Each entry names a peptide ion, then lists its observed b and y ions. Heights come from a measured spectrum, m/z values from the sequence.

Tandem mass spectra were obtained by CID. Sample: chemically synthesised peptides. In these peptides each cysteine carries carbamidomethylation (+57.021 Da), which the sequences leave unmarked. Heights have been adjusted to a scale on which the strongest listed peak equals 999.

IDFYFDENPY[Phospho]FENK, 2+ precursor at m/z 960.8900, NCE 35
376.187 60 b3
390.198 20 y3
537.267 150 y4
539.250 60 b4
560.721 10 y8 2+
618.234 10 y9 2+
686.318 80 b5
691.769 20 y10 2+
773.300 130 y11 2+
780.296 50 y5
801.345 90 b6
846.835 160 y12 2+
877.349 999 y6
904.348 40 y13 2+
930.388 280 b7
991.392 410 y7
1044.431 340 b8
1120.435 140 y8
1141.484 20 b9
1235.462 460 y9
1382.530 400 y10
1384.513 100 b10
1531.582 60 b11
1545.593 110 y11
1660.624 50 b12
1692.662 10 y12
1774.667 30 b13

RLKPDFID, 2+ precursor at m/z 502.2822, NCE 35
247.129 53 y2
270.192 80 b2
305.687 80 b5 2+
379.221 226 b6 2+
394.197 40 y3
398.287 400 b3
435.763 999 b7 2+
606.277 107 y5
610.367 360 b5
757.436 146 b6

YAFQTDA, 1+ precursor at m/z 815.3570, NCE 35
235.108 30 b2
306.130 20 y3
382.176 60 b3
434.188 130 y4
510.235 480 b4
581.257 360 y5
611.282 440 b5
726.309 999 b6

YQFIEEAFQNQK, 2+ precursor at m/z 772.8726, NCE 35
275.171 140 y2
292.129 539 b2
389.214 400 y3
439.198 440 b3
517.273 330 y4
552.282 200 b4
553.777 100 y9 2+
627.312 130 y10 2+
664.341 809 y5
681.324 180 b5
691.341 30 y11 2+
735.378 509 y6
810.367 170 b6
864.421 629 y7
881.404 330 b7
993.464 999 y8
1028.472 270 b8
1106.548 490 y9
1156.531 290 b9
1253.616 939 y10
1270.574 50 b10
1381.675 30 y11
1398.632 80 b11

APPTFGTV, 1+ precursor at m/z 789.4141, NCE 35
367.198 40 b4
423.224 30 y4
514.266 140 b5
571.287 90 b6
621.324 999 y6
672.335 170 b7
718.377 40 y7

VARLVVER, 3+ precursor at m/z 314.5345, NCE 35
171.113 30 b2
175.119 40 y1
202.119 90 y3 2+
220.653 10 b4 2+
251.653 10 y4 2+
270.187 170 b5 2+
304.162 140 y2
308.195 10 y5 2+
319.721 10 b6 2+
327.214 50 b3
386.245 170 y6 2+
403.230 400 y3
421.764 999 y7 2+
440.298 50 b4
539.366 90 b5

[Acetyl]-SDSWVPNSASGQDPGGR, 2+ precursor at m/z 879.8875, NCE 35
332.109 30 b3
386.215 140 y4
387.180 30 y8 2+
501.242 130 y5
518.188 220 b4
571.763 30 y12 2+
617.257 350 b5
621.297 50 y13 2+
629.300 10 y6
686.322 50 y7
714.309 30 b6
757.853 60 y15 2+
773.354 100 y8
815.366 90 y16 2+
828.352 10 b7
844.391 40 y9
915.384 30 b8
931.423 30 y10
986.421 50 b9
1045.466 10 y11
1073.453 20 b10
1130.475 20 b11
1142.518 999 y12
1241.587 100 y13
1258.533 40 b12
1373.560 30 b13

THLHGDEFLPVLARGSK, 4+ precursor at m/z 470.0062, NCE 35
211.134 10 y6 3+
221.107 10 b6 3+
234.145 10 y2
239.114 80 b2
245.132 60 b4 2+
259.656 10 y5 2+
273.643 20 b5 2+
276.508 50 y8 3+
291.166 10 y3
313.144 20 b8 3+
314.203 20 y9 3+
316.198 60 y6 2+
331.156 200 b6 2+
350.838 40 b9 3+
352.198 30 b3
363.226 20 y10 3+
365.732 30 y7 2+
383.189 20 b10 3+
395.678 140 b7 2+
406.240 20 y11 3+
414.259 999 y8 2+
416.212 20 b11 3+
444.582 310 y12 3+
447.267 130 y4
453.907 70 b12 3+
463.589 70 y13 3+
477.586 30 b13 3+
489.257 80 b4
509.276 90 y14 3+
518.305 130 y5
525.754 460 b9 2+
529.619 30 b14 3+
544.335 200 y10 2+
546.278 20 b5
546.970 410 y15 3+
548.627 30 b15 3+
574.280 130 b10 2+
577.637 20 b16 3+
592.657 70 y16 3+
608.856 190 y11 2+
623.814 60 b11 2+
631.389 240 y6
661.305 30 b6
666.370 60 y12 2+
680.356 10 b12 2+
694.880 150 y13 2+
730.457 50 y7
763.410 20 y14 2+
790.348 40 b7
827.510 90 y8
937.416 90 b8
1050.500 40 b9

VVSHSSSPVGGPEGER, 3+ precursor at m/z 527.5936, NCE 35
175.119 10 y1
199.144 20 b2
294.143 619 y5 2+
304.162 10 y2
322.654 230 y6 2+
342.669 30 b7 2+
351.164 500 y7 2+
361.183 140 y3
391.196 480 b8 2+
423.235 20 b4
440.730 490 b9 2+
449.225 390 y9 2+
469.241 270 b10 2+
490.226 80 y4
492.741 30 y10 2+
497.751 509 b11 2+
510.267 10 b5
546.278 10 b12 2+
587.278 420 y5
597.299 20 b6
610.799 60 b13 2+
644.300 230 y6
684.331 180 b7
691.818 80 y14 2+
701.321 999 y7
703.831 60 b15 2+
781.384 70 b8
800.390 40 y8
880.452 290 b9
937.474 100 b10
994.495 120 b11